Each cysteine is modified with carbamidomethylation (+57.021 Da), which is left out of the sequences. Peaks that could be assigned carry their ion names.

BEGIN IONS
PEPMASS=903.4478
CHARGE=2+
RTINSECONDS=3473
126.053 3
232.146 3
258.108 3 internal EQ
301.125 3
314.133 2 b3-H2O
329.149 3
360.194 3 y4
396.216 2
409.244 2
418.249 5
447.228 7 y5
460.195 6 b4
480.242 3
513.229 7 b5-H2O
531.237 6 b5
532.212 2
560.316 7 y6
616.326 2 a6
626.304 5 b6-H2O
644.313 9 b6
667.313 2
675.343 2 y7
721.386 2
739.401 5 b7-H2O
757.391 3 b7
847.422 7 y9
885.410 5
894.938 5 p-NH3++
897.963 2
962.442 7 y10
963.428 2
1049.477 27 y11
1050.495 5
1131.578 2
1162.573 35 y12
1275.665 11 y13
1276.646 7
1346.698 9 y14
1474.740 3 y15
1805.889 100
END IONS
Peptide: TTEQAILSDTADLSGAGR (0.99)
Chemical formula: C73H124N22O31
Theoretical neutral mass: 1804.8803 Da
Share of listed intensity explained: 53%
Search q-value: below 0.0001
Observed mass: 1804.881 Da

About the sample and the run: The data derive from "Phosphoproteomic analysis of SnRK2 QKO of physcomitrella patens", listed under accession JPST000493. Conditions of this sample: organism: Physcomitrella patens. Enzyme: trypsin. Instrument: TripleTOF 5600.